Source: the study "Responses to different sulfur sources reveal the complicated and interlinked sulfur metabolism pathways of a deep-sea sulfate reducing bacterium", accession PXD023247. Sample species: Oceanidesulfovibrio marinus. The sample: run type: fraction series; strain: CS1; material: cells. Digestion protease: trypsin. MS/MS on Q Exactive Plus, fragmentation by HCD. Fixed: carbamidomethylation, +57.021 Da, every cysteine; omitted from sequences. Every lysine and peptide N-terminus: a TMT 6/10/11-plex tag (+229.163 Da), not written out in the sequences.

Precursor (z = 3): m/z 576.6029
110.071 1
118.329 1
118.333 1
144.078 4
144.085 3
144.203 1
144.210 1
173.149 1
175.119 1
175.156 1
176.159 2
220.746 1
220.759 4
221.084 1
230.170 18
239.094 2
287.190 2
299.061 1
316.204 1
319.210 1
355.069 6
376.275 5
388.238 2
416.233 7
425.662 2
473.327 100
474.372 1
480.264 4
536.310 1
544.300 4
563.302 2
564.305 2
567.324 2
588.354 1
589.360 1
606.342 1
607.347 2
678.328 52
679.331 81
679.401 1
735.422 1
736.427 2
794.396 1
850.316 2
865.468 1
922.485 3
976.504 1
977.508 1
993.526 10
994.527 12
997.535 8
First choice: SYPLSTPECCER, good
Modifications: only the fixed ones | Molecular formula: C69[13C]4H115N18[15N]O25S2 | Explained intensity: 7% | Bond coverage: 3 of 11 | Order not fixed by the main ion series: S1-Y2, P3-T6, P7-E11
Fragment ions: y1 175.119; cleaved tag 230.170; y6 2+ 425.662; b2 480.264; y6 850.316